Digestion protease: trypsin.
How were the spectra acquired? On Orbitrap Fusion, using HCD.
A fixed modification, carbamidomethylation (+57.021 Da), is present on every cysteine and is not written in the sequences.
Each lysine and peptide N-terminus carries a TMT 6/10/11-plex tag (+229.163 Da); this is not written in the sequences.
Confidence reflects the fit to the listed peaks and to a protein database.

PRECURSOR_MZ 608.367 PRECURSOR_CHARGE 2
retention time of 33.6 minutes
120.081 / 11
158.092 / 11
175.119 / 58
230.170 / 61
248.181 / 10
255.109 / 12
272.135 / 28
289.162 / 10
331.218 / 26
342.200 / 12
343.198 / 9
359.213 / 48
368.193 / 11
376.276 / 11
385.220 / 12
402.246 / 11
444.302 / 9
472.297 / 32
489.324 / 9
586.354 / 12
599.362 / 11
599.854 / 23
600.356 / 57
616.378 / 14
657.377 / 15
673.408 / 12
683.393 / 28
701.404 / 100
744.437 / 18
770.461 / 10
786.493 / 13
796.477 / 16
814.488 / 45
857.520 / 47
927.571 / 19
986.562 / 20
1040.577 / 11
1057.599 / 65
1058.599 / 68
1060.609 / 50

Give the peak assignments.
y1 +R at 175.119, y2 +N at 289.162, y3 +L at 402.246, y5 +TI at 616.378, y6 +Q at 744.437, y7 +L at 857.520, b1 +E at 359.213, b2 +L at 472.297, b3 +Q at 600.356, b4 +T at 701.404, b5 +I at 814.488, b6 +L at 927.571, y1-NH3 at 158.092, y2-NH3 at 272.135, y3-NH3 at 385.220, b4-H2O at 683.393, b5-H2O at 796.477, a1 at 331.218, a2 at 444.302, a4 at 673.408, a5 at 786.493, p-H2O(2+) at 599.362, p-NH3(2+) at 599.854, LQT internal at 343.198, cleaved tag at 230.170

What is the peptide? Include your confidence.
ELQTILNR
Estimated confidence: 0.99

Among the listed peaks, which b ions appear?
b1, b2, b3, b4, b5 and b6.

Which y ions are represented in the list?
y1, y2, y3, y5, y6 and y7.